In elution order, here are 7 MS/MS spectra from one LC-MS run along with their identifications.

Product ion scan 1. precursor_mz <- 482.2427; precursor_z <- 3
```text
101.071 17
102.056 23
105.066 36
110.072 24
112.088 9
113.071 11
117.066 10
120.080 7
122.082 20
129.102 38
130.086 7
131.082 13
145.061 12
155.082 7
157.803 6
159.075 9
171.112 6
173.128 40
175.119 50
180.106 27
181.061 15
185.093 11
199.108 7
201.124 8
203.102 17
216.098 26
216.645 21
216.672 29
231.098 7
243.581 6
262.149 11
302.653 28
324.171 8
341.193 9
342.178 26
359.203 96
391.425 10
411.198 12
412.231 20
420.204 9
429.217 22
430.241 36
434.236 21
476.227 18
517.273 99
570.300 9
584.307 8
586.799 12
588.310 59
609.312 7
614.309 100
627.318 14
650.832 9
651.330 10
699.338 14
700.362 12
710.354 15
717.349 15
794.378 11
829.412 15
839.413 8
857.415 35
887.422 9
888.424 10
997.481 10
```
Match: GSQRPTTEASAPSR
Match confidence: near certain, 99%
Calculated monoisotopic mass: 1443.7066 Da
Mass error: -0.2 ppm
Protein's organism: Echinococcus multilocularis
Precursor neutral mass: 1443.706 Da
Annotated peaks:
175.119 → y(1) +R
262.149 → y(2) +S
359.203 → y(3) +P
180.106 → y(3)^2
430.241 → y(4) +A
517.273 → y(5) +S
588.310 → y(6) +A
717.349 → y(7) +E
586.799 → y(11)^2
650.832 → y(12)^2 +Q
145.061 → b(2) +GS
429.217 → b(4) +QR
627.318 → b(6) +PT
857.415 → b(8) +TE
341.193 → y(3)-H2O
342.178 → y(3)-NH3
412.231 → y(4)-H2O
570.300 → y(6)-H2O
699.338 → y(7)-H2O
609.312 → b(6)-H2O
710.354 → b(7)-H2O
839.413 → b(8)-H2O
420.204 → b(8)-H2O^2
997.481 → b(10)-H2O
117.066 → a(2)
829.412 → a(8)
131.082 → AS-CO internal
159.075 → AS internal
171.112 → PT-CO internal
185.093 → PS internal
199.108 → PT internal
203.102 → TT internal
216.098 → SQ internal
231.098 → TE internal
101.071 → immonium Q
102.056 → immonium E
112.088 → immonium R-NH3
651.330 → y(12)^2 M+1

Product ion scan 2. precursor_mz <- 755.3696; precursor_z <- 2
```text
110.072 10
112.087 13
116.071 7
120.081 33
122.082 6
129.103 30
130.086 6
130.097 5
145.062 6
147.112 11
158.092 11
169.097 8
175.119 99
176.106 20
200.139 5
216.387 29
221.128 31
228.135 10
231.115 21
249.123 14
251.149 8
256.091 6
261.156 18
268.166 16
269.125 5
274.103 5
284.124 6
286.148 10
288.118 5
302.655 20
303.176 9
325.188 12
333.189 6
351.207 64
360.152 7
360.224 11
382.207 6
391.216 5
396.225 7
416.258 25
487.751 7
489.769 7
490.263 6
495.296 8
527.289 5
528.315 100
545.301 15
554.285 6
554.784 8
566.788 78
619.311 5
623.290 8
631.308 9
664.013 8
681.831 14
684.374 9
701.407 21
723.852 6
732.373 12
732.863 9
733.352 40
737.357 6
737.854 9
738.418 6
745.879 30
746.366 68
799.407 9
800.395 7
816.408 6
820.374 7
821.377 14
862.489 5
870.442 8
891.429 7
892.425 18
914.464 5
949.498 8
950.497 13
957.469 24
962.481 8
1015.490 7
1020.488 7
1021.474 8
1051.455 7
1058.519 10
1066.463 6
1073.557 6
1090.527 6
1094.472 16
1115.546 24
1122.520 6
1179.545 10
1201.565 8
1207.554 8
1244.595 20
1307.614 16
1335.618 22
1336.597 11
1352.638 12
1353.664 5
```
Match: FTEGTSADREIQR
Match confidence: near certain, 99%
Calculated monoisotopic mass: 1508.7219 Da
Mass error: +1.8 ppm
Protein's organism: Echinococcus multilocularis
Precursor neutral mass: 1508.725 Da
Annotated peaks:
175.119 → y(1) +R
303.176 → y(2) +Q
416.258 → y(3) +I
545.301 → y(4) +E
701.407 → y(5) +R
487.751 → y(8)^2 +SAD
566.788 → y(10)^2 +GT
631.308 → y(11)^2 +E
681.831 → y(12)^2 +T
249.123 → b(2) +FT
1094.472 → b(10)
1207.554 → b(11) +I
1335.618 → b(12) +Q
158.092 → y(1)-NH3
286.148 → y(2)-NH3
527.289 → y(4)-H2O
684.374 → y(5)-NH3
799.407 → y(6)-NH3
870.442 → y(7)-NH3
957.469 → y(8)-NH3
1058.519 → y(9)-NH3
1115.546 → y(10)-NH3
1244.595 → y(11)-NH3
231.115 → b(2)-H2O
360.152 → b(3)-H2O
221.128 → a(2)
1307.614 → a(12)
746.366 → parent-H2O^2
256.091 → SAD-H2O internal
274.103 → SAD internal
288.118 → TEG internal
112.087 → immonium R-NH3
120.081 → immonium F

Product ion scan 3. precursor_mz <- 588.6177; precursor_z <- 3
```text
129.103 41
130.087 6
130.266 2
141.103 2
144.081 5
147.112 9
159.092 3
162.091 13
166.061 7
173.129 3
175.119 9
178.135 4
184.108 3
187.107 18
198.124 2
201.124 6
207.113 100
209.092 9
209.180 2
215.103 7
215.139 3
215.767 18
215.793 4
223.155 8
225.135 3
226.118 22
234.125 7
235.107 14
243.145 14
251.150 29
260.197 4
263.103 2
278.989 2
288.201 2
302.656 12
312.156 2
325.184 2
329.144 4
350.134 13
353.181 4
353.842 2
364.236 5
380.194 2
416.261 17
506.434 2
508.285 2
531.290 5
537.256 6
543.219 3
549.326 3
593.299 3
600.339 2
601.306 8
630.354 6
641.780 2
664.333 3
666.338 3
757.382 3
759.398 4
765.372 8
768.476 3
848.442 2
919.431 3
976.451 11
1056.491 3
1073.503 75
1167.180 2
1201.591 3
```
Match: SFDVNKPGC(+57.02)EVDQLR
Match confidence: near certain, 99%
Calculated monoisotopic mass: 1762.8308 Da
Mass error: +0.2 ppm
Protein's organism: Echinococcus multilocularis
Precursor neutral mass: 1762.831 Da
Annotated peaks:
175.119 → y(1) +R
288.201 → y(2) +L
416.261 → y(3) +Q
531.290 → y(4) +D
630.354 → y(5) +V
759.398 → y(6) +E
919.431 → y(7) +C(+57.02)
976.451 → y(8) +G
1073.503 → y(9) +P
537.256 → y(9)^2
1201.591 → y(10) +K
601.306 → y(10)^2
765.372 → y(13)^2 +DVN
235.107 → b(2) +SF
350.134 → b(3) +D
207.113 → a(2)
187.107 → DV-CO internal
215.103 → DV internal
243.145 → NK internal
263.103 → FD internal
329.144 → DVN internal
543.219 → PGC(+57.02)EV internal

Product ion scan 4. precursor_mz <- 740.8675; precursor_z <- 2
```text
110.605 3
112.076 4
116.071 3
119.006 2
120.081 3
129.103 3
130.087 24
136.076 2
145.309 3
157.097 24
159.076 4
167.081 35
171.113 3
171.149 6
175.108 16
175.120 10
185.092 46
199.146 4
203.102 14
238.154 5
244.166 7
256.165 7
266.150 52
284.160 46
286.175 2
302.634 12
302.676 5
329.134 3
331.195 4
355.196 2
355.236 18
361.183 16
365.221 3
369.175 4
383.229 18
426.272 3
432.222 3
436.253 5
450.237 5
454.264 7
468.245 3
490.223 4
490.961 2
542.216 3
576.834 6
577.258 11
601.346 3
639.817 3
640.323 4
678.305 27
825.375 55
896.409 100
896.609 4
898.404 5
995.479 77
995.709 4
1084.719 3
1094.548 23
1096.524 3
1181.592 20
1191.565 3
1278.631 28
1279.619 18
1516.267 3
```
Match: TTPSVVAFTSEGER
Match confidence: near certain, 99%
Calculated monoisotopic mass: 1479.7205 Da
Mass error: -0.1 ppm
Protein's organism: Echinococcus multilocularis
Precursor neutral mass: 1479.720 Da
Annotated peaks:
175.120 → y(1) +R
361.183 → y(3) +GE
490.223 → y(4) +E
577.258 → y(5) +S
678.305 → y(6) +T
825.375 → y(7) +F
896.409 → y(8) +A
995.479 → y(9) +V
1094.548 → y(10) +V
1278.631 → y(12) +PS
639.817 → y(12)^2
203.102 → b(2) +TT
185.092 → b(2)-H2O
369.175 → b(4)-H2O
468.245 → b(5)-H2O
175.108 → a(2)
171.113 → VA internal
171.149 → VV-CO internal
199.146 → VV internal
266.150 → PSV-H2O internal
284.160 → PSV internal
286.175 → SVV internal
383.229 → PSVV internal
454.264 → PSVVA internal
120.081 → immonium F
640.323 → y(12)^2 M+1

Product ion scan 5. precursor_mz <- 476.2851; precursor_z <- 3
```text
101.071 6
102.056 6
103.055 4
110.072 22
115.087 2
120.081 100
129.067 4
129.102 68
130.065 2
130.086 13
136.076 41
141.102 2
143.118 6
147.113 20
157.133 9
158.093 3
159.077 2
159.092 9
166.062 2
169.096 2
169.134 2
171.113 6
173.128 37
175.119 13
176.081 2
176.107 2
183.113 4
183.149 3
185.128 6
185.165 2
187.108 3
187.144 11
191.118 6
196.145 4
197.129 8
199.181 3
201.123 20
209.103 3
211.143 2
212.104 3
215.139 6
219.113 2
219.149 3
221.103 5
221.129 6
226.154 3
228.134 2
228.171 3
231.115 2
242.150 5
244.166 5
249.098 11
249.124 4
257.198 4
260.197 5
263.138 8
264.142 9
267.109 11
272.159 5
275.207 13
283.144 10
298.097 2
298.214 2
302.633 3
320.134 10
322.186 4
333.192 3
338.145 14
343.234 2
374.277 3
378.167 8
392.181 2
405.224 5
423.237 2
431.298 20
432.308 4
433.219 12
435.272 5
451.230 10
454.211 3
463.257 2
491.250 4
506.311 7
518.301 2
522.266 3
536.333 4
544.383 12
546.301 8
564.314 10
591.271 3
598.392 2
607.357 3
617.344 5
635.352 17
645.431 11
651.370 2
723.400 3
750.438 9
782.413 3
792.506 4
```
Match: EHALLAFTLGVKK
Match confidence: near certain, 99%
Calculated monoisotopic mass: 1425.8344 Da
Mass error: -0.6 ppm
Precursor neutral mass: 1425.833 Da
Annotated peaks:
147.113 → y(1) +K
275.207 → y(2) +K
374.277 → y(3) +V
431.298 → y(4) +G
544.383 → y(5) +L
645.431 → y(6) +T
267.109 → b(2) +EH
338.145 → b(3) +A
451.230 → b(4) +L
564.314 → b(5) +L
635.352 → b(6) +A
782.413 → b(7) +F
129.102 → y(1)-H2O
130.086 → y(1)-NH3
257.198 → y(2)-H2O
249.098 → b(2)-H2O
320.134 → b(3)-H2O
433.219 → b(4)-H2O
546.301 → b(5)-H2O
617.344 → b(6)-H2O
102.056 → a(1)
423.237 → a(4)
607.357 → a(6)
143.118 → LG-CO internal
157.133 → AL-CO internal
171.113 → LG internal
185.128 → AL internal
187.144 → TL-CO internal
191.118 → AF-CO internal
197.129 → TL-H2O internal
209.103 → HA internal
215.139 → TL internal
219.113 → AF internal
221.129 → FT-CO internal
228.171 → VK internal
231.115 → FT-H2O internal
249.124 → FT internal
272.159 → TLG internal
298.214 → ALL internal
322.186 → HAL internal
435.272 → HALL internal
110.072 → immonium H
120.081 → immonium F

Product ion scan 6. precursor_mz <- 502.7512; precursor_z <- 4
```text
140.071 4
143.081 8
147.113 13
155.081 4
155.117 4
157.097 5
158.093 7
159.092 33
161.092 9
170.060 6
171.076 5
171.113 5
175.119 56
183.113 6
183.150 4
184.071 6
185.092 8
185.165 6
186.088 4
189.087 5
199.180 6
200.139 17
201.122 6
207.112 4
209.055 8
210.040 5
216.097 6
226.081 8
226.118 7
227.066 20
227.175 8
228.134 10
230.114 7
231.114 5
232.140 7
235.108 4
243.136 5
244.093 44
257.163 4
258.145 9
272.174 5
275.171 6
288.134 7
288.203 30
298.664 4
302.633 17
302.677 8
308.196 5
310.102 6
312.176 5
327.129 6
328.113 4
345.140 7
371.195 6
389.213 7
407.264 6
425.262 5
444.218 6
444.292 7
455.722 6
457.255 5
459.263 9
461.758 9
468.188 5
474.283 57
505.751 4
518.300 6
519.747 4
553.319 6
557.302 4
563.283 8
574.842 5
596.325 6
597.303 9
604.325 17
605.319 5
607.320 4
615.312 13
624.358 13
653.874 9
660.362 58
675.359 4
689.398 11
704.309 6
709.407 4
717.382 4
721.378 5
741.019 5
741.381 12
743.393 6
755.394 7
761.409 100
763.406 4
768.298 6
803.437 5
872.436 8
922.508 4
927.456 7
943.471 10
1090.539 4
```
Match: EFDKLYSPTWHC(+57.02)IVGR
Match confidence: very likely, 90%
Calculated monoisotopic mass: 2006.9673 Da
Mass error: +4.2 ppm
Protein's organism: Echinococcus multilocularis
Precursor neutral mass: 2006.976 Da
Annotated peaks:
175.119 → y(1) +R
232.140 → y(2) +G
444.292 → y(4) +IV
604.325 → y(5) +C(+57.02)
741.381 → y(6) +H
371.195 → y(6)^2
927.456 → y(7) +W
563.283 → y(9)^2 +PT
158.093 → y(1)-NH3
455.722 → y(7)-NH3^2
505.751 → y(8)-H2O^2
615.312 → b(5)-H2O
159.092 → immonium W

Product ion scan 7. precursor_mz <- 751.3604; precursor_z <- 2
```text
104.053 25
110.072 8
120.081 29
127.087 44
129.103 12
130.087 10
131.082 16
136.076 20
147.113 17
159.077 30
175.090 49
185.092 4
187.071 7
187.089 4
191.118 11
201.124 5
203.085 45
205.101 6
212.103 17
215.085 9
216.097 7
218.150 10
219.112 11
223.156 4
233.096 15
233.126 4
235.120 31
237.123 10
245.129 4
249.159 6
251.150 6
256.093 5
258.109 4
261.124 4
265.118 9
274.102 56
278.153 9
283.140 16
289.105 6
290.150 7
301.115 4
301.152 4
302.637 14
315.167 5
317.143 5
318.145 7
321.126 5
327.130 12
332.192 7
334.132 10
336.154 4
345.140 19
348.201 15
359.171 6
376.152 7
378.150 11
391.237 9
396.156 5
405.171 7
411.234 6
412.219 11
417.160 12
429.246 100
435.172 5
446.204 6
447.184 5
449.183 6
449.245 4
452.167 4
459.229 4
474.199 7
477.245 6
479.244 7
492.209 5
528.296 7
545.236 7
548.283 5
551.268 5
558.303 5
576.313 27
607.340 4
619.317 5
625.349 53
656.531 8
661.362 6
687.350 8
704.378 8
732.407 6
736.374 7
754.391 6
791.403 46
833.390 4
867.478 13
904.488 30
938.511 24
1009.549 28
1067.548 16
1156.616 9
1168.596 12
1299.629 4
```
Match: AMMTYLSQFPNAK
Match confidence: near certain, 99%
Calculated monoisotopic mass: 1500.7105 Da
Mass error: -2.8 ppm
Protein's organism: Echinococcus multilocularis
Precursor neutral mass: 1500.706 Da
Annotated peaks:
147.113 → y(1) +K
218.150 → y(2) +A
332.192 → y(3) +N
429.246 → y(4) +P
576.313 → y(5) +F
704.378 → y(6) +Q
791.403 → y(7) +S
904.488 → y(8) +L
1067.548 → y(9) +Y
1168.596 → y(10) +T
1299.629 → y(11) +M
203.085 → b(2) +AM
435.172 → b(4) +MT
129.103 → y(1)-H2O
130.087 → y(1)-NH3
201.124 → y(2)-NH3
315.167 → y(3)-NH3
411.234 → y(4)-H2O
412.219 → y(4)-NH3
687.350 → y(6)-NH3
417.160 → b(4)-H2O
175.090 → a(2)
283.140 → PNA internal
359.171 → FPN internal
378.150 → MTY-H2O internal
396.156 → MTY internal
104.053 → immonium M
120.081 → immonium F
136.076 → immonium Y

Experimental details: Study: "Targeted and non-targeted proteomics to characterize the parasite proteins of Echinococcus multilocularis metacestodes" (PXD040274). Material from Echinococcus multilocularis was analysed. Experimental condition: material: metacestode vesicle tissue; method: nanoLC C18, Q Exactive, data-dependent label-free. enzyme=trypsin. The experiment used HCD for fragmentation.